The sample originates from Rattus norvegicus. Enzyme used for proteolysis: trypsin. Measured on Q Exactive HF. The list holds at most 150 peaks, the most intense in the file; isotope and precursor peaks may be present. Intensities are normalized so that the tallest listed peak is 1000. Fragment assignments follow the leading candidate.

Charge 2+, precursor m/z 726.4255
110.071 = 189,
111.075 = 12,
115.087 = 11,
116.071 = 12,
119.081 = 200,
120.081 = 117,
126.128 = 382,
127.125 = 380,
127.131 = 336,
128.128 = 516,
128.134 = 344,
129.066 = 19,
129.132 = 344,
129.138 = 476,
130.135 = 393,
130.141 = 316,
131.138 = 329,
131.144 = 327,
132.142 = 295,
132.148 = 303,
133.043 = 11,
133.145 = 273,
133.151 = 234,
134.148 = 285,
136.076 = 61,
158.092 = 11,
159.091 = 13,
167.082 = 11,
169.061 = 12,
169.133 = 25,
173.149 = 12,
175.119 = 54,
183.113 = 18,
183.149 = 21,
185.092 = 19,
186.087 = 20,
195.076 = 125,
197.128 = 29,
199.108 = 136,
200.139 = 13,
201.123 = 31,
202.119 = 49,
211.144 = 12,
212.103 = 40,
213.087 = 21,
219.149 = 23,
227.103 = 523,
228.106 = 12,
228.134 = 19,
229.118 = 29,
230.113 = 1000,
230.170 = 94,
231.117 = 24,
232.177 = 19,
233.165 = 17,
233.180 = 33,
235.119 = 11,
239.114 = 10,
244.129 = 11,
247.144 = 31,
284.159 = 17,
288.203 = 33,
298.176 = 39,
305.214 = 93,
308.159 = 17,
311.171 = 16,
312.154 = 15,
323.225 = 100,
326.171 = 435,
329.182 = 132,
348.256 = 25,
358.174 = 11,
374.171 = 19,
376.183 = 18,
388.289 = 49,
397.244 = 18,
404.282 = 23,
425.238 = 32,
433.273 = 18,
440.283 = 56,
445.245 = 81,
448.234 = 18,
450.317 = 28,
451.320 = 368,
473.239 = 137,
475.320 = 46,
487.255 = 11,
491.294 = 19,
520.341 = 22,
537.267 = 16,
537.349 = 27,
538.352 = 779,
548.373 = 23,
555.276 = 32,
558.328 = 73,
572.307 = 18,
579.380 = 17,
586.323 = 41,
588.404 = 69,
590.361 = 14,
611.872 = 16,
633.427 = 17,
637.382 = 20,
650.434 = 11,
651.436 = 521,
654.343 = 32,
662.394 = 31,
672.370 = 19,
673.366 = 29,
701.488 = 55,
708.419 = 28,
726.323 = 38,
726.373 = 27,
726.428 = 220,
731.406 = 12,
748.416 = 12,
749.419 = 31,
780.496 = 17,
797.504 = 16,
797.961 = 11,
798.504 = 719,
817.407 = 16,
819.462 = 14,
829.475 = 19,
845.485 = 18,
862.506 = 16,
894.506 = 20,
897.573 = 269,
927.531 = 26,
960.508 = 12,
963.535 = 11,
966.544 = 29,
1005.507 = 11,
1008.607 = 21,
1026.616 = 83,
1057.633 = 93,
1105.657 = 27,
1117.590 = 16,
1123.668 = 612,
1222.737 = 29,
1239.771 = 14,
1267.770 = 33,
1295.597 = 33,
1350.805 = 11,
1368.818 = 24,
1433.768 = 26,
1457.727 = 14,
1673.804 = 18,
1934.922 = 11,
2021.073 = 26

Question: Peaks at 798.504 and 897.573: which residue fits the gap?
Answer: The spacing of 99.069 matches valine (V), whose residue mass is 99.068.

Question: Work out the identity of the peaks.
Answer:
F immonium 120.081
reporter ion 126.128
reporter ion 127.125
reporter ion 127.131
reporter ion 128.128
reporter ion 128.134
reporter ion 129.132
reporter ion 129.138
reporter ion 130.135
reporter ion 130.141
reporter ion 131.138
reporter ion 131.144
reporter ion 132.142
reporter ion 132.148
reporter ion 133.145
reporter ion 133.151
reporter ion 134.148
VP-CO internal 169.133
LS-H2O internal 183.113
VP internal 197.128
PE-CO internal 199.108
QV-CO internal 200.139
LS internal 201.123
a2 202.119
b2-H2O 212.103
b2-NH3 213.087
VF-CO internal 219.149
PE internal 227.103
PE internal isotope 228.106
QV internal 228.134
EV internal 229.118
b2 230.113
b2 isotope 231.117
VF internal 247.144
tag ion 305.214
VPE-H2O internal 308.159
b3-H2O 311.171
b3-NH3 312.154
VPE internal 326.171
b3 329.182
VPEV internal 425.238
y5-H2O++ 440.283
y1 451.320
PEVF internal 473.239
y2-H2O 520.341
b5-H2O 537.267
y2 538.352
b5 555.276
PEVFL internal 586.323
y8++ 611.872
y3-H2O 633.427
y3 651.436
b6 654.343
precursor++ 726.428
y4-H2O 780.496
y4 798.504
y5 897.573
y6-H2O 1008.607
y6 1026.616
y7-H2O 1105.657
y7 1123.668
y8 1222.737
y9 1350.805

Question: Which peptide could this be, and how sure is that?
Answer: {"TQVPEVFLSK(+304.21)": "99%"}

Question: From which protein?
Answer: Vitamin D-binding protein (Gc, P04276), residues 354 to 363.

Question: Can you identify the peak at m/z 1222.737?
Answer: The peak at m/z 1222.737 belongs to y8, i.e. the last 8 residues (VPEVFLSK), charge 1+.

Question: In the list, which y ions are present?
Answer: y1, y2, y3, y4, y5, y6, y7, y8 and y9.

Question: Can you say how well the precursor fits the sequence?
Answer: Calculation gives m/z 726.4251, hence an error of +0.6 ppm.